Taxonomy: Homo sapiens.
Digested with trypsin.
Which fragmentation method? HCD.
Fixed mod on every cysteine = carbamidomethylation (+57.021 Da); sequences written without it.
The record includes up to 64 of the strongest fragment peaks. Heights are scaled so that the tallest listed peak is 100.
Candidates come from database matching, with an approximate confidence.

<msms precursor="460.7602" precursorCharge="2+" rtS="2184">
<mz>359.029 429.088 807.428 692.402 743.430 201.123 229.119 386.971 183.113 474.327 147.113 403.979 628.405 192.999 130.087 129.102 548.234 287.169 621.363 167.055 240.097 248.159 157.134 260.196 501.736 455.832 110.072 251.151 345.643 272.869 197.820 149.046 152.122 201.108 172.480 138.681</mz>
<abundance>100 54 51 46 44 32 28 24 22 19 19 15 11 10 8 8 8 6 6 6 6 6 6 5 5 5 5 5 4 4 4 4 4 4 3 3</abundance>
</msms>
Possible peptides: {"LDAM(ox)TLIK": "99%"}
Mods: oxidation on M4
Theoretical neutral mass: 919.5049 Da
Precursor mass error: +1.1 ppm
Matched intensity: 48%
From protein: Ataxin-7-like protein 2 (ATXN7L2, Q5T6C5)
Ions assigned: y1-H2O (129.10); y1-NH3 (130.09); y1 (147.11); a2 (201.12); b2 (229.12); y2 (260.20); y4 (474.33); b5 (548.23); y5 (621.36); y6-CH4SO (628.41); y6 (692.40); y7-CH4SO (743.43); y7 (807.43)